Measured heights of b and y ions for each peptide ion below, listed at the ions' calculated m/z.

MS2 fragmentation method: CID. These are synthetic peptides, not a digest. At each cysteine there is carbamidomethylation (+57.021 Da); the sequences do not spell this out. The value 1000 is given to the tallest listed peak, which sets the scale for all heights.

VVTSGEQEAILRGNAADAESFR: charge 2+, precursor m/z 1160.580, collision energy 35
[
{1711.861, 1000} [b17]
{609.299, 780} [y5]
{874.440, 210} [y16(2+)]
{1037.465, 190} [y10]
{745.889, 140} [y14(2+)]
{1911.941, 130} [b19]
{409.219, 120} [y3]
{1283.695, 120} [b12]
{1010.988, 110} [y19(2+)]
{866.400, 100} [y8]
{1111.046, 70} [y21(2+)]
{573.288, 60} [b6]
{724.326, 60} [y6]
{980.443, 60} [y9]
{1061.512, 60} [y20(2+)]
{1454.760, 60} [b14]
{967.472, 50} [y18(2+)]
{1596.834, 50} [b16]
{1014.510, 40} [b10]
{387.224, 30} [b4]
{538.262, 30} [y4]
{795.363, 30} [y7]
{1525.797, 30} [b15]
{1933.936, 30} [y18]
{701.346, 20} [b7]
{810.410, 20} [y15(2+)]
{856.434, 20} [b17(2+)]
{938.961, 20} [y17(2+)]
{1306.650, 20} [y12]
{1340.717, 20} [b13]
{1490.771, 20} [y14]
{642.351, 10} [b12(2+)]
{653.829, 10} [y12(2+)]
{763.402, 10} [b15(2+)]
{891.953, 10} [b18(2+)]
{1782.898, 10} [b18]
]

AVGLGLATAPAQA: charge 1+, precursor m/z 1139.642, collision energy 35
[
{754.446, 1000} [b9]
{1050.594, 407} [b12]
{969.536, 305} [y11]
{386.203, 203} [y4]
{558.288, 136} [y6]
{683.409, 136} [b8]
{922.536, 136} [b11]
{457.241, 102} [y5]
{582.361, 85} [b7]
{799.431, 68} [y9]
{912.515, 51} [y10]
{511.324, 34} [b6]
{851.499, 34} [b10]
{1068.605, 34} [y12]
]

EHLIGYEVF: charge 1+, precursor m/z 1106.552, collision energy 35
[
{941.473, 1000} [b8]
{842.404, 360} [b7]
{713.362, 240} [b6]
{727.366, 100} [y6]
{380.193, 90} [b3]
{493.277, 90} [b4]
{840.450, 70} [y7]
{550.298, 40} [b5]
{977.509, 20} [y8]
]

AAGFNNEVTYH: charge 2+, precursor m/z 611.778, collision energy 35
[
{420.188, 1000} [y3]
{876.385, 1000} [y7]
{519.256, 600} [y4]
{540.741, 570} [y9(2+)]
{762.342, 440} [y6]
{319.140, 400} [y2]
{1080.474, 360} [y9]
{648.299, 270} [y5]
{576.259, 260} [y10(2+)]
{512.230, 220} [y8(2+)]
{803.368, 200} [b8]
{575.257, 160} [b6]
{438.696, 150} [y7(2+)]
{347.171, 110} [b4]
{1023.453, 110} [y8]
{461.214, 100} [b5]
{704.300, 100} [b7]
{1067.479, 60} [b10]
{200.103, 50} [b3]
{904.416, 40} [b9]
{381.674, 30} [y6(2+)]
]

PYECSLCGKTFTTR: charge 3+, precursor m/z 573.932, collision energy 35
[
{730.337, 1000} [y12(2+)]
{811.869, 660} [y13(2+)]
{625.330, 180} [y5]
{665.816, 180} [y11(2+)]
{261.123, 110} [b2]
{524.283, 80} [y4]
{810.447, 70} [y7]
{390.166, 60} [b3]
{485.742, 60} [y8(2+)]
{585.800, 60} [y10(2+)]
{722.815, 60} [b12(2+)]
{377.214, 50} [y3]
{542.284, 50} [y9(2+)]
{550.197, 40} [b4]
{970.477, 40} [y8]
{750.313, 30} [b6]
{262.645, 20} [y4(2+)]
{405.727, 20} [y7(2+)]
{598.757, 20} [b10(2+)]
{637.229, 20} [b5]
{753.425, 20} [y6]
{910.343, 20} [b7]
{1095.460, 20} [b9]
{276.167, 10} [y2]
{313.169, 10} [y5(2+)]
]

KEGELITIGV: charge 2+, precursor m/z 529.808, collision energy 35
[
{884.509, 1000} [b8]
{670.377, 800} [b6]
{389.239, 580} [y4]
{771.425, 380} [b7]
{471.269, 300} [b9(2+)]
{175.108, 240} [y2]
{941.530, 210} [b9]
{288.192, 200} [y3]
{502.324, 200} [y5]
{557.293, 180} [b5]
{444.209, 100} [b4]
{615.408, 90} [y6]
{442.758, 70} [b8(2+)]
{801.472, 20} [y8]
{386.216, 10} [b7(2+)]
]

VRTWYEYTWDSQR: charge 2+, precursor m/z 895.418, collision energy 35
[
{1400.627, 1000} [b10]
{390.210, 780} [y3]
{835.410, 360} [b6]
{955.427, 340} [y7]
{1084.469, 140} [y8]
{998.473, 130} [b7]
{1534.660, 130} [y11]
{792.363, 120} [y6]
{1615.718, 120} [b12]
{1247.533, 100} [y9]
{706.367, 80} [b5]
{767.833, 80} [y11(2+)]
{1285.600, 80} [b9]
{691.316, 70} [y5]
{1433.612, 70} [y10]
{845.884, 60} [y12(2+)]
{1099.521, 60} [b8]
{1487.659, 60} [b11]
{505.237, 50} [y4]
{543.304, 40} [b4]
{744.333, 40} [b11(2+)]
{808.362, 40} [b12(2+)]
{357.224, 30} [b3]
{499.740, 30} [b7(2+)]
{478.217, 20} [y7(2+)]
{624.270, 20} [y9(2+)]
{643.304, 20} [b9(2+)]
{700.817, 20} [b10(2+)]
{303.178, 10} [y2]
{418.208, 10} [b6(2+)]
]

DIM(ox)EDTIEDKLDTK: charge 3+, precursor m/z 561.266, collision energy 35
[
{727.340, 1000} [y12(2+)]
{653.822, 260} [y11(2+)]
{717.819, 110} [b12(2+)]
{248.160, 70} [y2]
{229.118, 50} [b2]
{589.301, 40} [y10(2+)]
{719.393, 40} [y6]
{376.154, 30} [b3]
{531.787, 30} [y9(2+)]
{603.763, 30} [b10(2+)]
{1206.519, 20} [b10]
{505.196, 10} [b4]
{660.305, 10} [b11(2+)]
]

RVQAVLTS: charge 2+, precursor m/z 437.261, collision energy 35
[
{419.250, 1000} [y4]
{384.740, 903} [b7(2+)]
{554.341, 611} [b5]
{320.182, 375} [y3]
{667.425, 361} [b6]
{207.098, 153} [y2]
{768.473, 139} [b7]
{334.216, 28} [b6(2+)]
{384.235, 28} [b3]
{455.272, 28} [b4]
{490.287, 28} [y5]
]